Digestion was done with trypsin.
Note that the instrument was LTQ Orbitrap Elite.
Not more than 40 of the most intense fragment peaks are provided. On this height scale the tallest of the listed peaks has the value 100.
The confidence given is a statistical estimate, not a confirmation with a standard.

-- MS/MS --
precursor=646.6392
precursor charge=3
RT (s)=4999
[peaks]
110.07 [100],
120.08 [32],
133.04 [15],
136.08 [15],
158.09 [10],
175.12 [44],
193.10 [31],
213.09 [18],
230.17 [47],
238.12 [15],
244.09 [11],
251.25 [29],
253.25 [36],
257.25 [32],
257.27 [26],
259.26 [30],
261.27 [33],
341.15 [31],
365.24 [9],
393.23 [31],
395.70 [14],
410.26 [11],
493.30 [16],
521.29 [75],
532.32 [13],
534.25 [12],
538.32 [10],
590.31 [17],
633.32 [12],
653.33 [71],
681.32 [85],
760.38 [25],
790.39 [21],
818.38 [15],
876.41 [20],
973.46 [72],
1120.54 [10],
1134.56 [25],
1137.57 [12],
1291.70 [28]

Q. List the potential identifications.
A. (+229.16)-YQC(+57.02)HFPDQVETER (99%)

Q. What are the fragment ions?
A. 175.12: y1, 534.25: y4, 633.32: y5, 876.41: y7, 973.46: y8, 1120.54: y9, 393.23: b1, 521.29: b2, 681.32: b3, 818.38: b4, 158.09: y1-NH3, 365.24: a1, 493.30: a2, 653.33: a3, 790.39: a4, 213.09: int(PD), 244.09: int(DQ), 341.15: int(PDQ), 110.07: imm(H), 120.08: imm(F), 133.04: imm(C(cam)), 136.08: imm(Y), 230.17: tag ion

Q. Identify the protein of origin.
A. Protein OS-9 (MGAL_10B063916, A0A8B6FSS6), residues 69 to 81.

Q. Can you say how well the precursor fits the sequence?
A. The computed m/z is 646.6386; the error is therefore +0.9 ppm.